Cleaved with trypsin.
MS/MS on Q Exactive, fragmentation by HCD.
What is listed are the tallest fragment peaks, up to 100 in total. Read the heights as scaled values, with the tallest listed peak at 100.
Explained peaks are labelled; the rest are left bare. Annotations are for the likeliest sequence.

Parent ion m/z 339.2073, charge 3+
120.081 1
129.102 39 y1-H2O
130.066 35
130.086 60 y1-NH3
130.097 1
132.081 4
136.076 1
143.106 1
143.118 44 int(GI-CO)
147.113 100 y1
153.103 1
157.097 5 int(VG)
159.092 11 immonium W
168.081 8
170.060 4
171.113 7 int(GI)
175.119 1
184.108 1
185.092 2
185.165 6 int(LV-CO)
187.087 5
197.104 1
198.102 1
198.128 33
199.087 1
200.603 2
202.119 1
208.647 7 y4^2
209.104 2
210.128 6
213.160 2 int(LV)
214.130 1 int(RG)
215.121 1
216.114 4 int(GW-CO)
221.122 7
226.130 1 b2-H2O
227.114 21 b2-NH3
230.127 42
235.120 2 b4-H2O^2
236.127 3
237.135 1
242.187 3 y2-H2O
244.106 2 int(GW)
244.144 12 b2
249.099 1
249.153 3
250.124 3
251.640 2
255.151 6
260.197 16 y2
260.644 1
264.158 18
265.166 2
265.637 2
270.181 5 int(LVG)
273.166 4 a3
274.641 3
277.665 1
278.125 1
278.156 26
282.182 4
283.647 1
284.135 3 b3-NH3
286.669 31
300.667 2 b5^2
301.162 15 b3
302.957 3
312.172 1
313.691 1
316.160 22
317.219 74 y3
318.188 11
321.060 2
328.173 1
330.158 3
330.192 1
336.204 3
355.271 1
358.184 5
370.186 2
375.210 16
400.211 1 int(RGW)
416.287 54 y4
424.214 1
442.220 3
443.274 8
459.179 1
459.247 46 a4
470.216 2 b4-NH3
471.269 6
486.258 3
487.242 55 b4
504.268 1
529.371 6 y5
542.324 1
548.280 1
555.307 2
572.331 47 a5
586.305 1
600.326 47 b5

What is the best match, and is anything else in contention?
SRGWLVGIK
Match probability: 0.99
Not ruled out: nothing close